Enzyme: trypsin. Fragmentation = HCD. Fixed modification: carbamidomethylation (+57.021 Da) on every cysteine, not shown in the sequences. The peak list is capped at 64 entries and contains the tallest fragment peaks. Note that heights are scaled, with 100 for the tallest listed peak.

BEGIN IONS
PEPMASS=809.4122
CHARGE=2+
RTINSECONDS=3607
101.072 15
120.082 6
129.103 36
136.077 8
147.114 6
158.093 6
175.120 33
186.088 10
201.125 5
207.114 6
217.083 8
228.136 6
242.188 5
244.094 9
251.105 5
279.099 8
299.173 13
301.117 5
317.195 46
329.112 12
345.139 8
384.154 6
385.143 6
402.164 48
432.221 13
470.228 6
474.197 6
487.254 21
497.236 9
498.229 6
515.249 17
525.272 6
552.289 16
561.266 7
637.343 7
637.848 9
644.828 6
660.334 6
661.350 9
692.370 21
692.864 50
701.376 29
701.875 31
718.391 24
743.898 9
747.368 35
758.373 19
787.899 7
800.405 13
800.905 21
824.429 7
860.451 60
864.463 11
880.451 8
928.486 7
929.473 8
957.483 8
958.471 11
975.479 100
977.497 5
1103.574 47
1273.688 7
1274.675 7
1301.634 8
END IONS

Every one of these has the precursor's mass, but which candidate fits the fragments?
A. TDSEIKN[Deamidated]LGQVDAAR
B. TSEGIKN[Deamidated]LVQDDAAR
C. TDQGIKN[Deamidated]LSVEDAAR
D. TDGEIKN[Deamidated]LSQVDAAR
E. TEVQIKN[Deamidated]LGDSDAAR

C fits best. b and y ions matched: 6 for A, 4 for B, 19 for C, 6 for D and 5 for E.

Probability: 0.99
Interpreted peaks: 175.120: y1, 317.195: y3, 432.221: y4, 561.266: y5, 660.334: y6, 747.368: y7, 860.451: y8, 975.479: y9, 1103.574: y10, 552.289: y10^2+, 1273.688: y12, 637.343: y12^2+, 701.376: y13^2+, 217.083: b2, 345.139: b3, 402.164: b4, 515.249: b5, 758.373: b7, 1301.634: b12, 158.093: y1-17, 692.370: y13-18^2+, 692.864: y13-17^2+, 384.154: b4-18, 497.236: b5-18, 487.254: a5, 800.405: precursor-18^2+, 800.905: precursor-17^2+, 186.088: int QG, 201.125: int LS, 242.188: int IK, 244.094: int DQ, 299.173: int QGI, 301.117: int DQG, 101.072: imm(Q), 637.848: y12^2+ isotope, 701.875: y13^2+ isotope